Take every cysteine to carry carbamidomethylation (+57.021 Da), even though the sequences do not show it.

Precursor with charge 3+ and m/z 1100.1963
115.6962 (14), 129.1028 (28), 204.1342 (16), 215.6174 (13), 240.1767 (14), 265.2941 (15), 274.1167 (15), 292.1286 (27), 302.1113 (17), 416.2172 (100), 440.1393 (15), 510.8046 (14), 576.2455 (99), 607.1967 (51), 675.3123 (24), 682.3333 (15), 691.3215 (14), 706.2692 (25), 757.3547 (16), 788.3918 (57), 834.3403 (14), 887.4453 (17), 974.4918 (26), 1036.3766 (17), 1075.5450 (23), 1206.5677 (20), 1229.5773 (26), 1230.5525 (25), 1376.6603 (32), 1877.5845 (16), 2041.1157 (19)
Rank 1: [Acetyl]-NYDGDVQSDILAQGFGSLGLMTSVLVCPDGK (prob. 0.35)
Measured neutral mass: 3297.567 Da
Annotated peaks:
115.6962 14 ?
129.1028 28 y1-H2O
204.1342 16 y2
215.6174 13 ?
240.1767 14 ?
265.2941 15 ?
274.1167 15 ?
292.1286 27 a2
302.1113 17 b2-H2O
416.2172 100 y4
440.1393 15 ?
510.8046 14 ?
576.2455 99 y5
607.1967 51 b5
675.3123 24 y6
682.3333 15 ?
691.3215 14 ?
706.2692 25 b6
757.3547 16 ?
788.3918 57 y7
834.3403 14 b7
887.4453 17 ?
974.4918 26 y9
1036.3766 17 b9
1075.5450 23 y10
1206.5677 20 y11
1229.5773 26 ?
1230.5525 25 ?
1376.6603 32 ?
1877.5845 16 ?
2041.1157 19 ?

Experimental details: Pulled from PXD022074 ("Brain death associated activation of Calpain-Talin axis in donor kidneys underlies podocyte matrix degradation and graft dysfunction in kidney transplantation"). Derived from Homo sapiens. The sample: run type: fraction series; material: kidney cortex biopsy, pooled; fraction: gel slice 14. Peptides were generated by digestion with trypsin. The instrument was Q Exactive HF.